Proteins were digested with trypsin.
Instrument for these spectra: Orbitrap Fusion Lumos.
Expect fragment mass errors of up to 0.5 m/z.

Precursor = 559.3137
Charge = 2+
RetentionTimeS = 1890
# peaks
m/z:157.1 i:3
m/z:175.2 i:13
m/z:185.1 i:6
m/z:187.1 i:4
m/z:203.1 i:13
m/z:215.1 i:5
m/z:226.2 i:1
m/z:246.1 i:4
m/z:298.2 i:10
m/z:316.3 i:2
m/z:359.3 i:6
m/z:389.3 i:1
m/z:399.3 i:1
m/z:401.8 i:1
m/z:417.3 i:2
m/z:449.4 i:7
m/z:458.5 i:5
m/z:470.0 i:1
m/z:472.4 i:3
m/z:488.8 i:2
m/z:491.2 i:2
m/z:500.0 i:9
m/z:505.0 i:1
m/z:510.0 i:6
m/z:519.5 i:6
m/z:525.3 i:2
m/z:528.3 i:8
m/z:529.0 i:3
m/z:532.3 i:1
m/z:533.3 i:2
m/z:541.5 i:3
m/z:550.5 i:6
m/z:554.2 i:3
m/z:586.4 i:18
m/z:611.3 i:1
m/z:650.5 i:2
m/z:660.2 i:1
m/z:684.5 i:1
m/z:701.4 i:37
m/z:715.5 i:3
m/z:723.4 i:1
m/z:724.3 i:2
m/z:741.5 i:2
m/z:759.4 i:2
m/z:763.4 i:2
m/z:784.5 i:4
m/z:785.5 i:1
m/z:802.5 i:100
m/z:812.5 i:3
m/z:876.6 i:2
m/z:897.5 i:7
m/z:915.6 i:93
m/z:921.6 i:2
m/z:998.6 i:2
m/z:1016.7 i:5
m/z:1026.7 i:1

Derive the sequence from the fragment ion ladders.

The precursor is at m/z 559.3137, its charge is 2+, and its neutral mass is 1116.613 Da.

y series, read from the C-terminus, beginning at water plus a proton (19.018):
y2 246.1: +227.1 = a gap that fits A + R, or K/Q + V, or L/I + N (order open)
y3 359.3: +113.2 = L/I
y4 472.4: +113.1 = L/I
y5 586.4: +114.0 = N
y6 701.4: +115.0 = D
y7 802.5: +101.1 = T
y8 915.6: +113.1 = L/I
y9 1016.7: +101.1 = T
Delta (MH+ - last y): 100.9 = T

b series, reading in from the N-terminus, initial value a proton (1.007):
b2 203.1: +202.1 = a gap that fits A + M, or D + S, or T + T (order open)
b4 417.3: +214.2 = a gap that fits D + V, or L/I + T (order open)
b5 532.3: +115.0 = D
b7 759.4: +227.1 = a gap that fits A + R, or K/Q + V, or L/I + N (order open)
Interval from the last b ion to the full peptide (MH+ less H2O): 340.2 = a gap, not read here

Sequence with mass gaps: TTLTDNLL<gap 227.1>. Any L could be I.

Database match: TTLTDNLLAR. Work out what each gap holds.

The gap of 227.1 is AR, calculated 227.138.
Calculated mass 1116.614 Da; observed 1116.613 Da.

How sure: 0.99
Assignments: y1-H2O 157.1, y1 or a2 175.2, b2-H2O 185.1, b2 203.1, y2 246.1, b3-H2O 298.2, y3 359.3, b4 417.3, y8++ 458.5, y4 472.4, y9-H2O++ 500.0, b5 532.3, precursor-H2O++ 550.5, y5 586.4, y6 701.4, b7 759.4, y7-H2O 784.5, y7 802.5, y8-H2O 897.5, y8 915.6, y9-H2O 998.6, y9 1016.7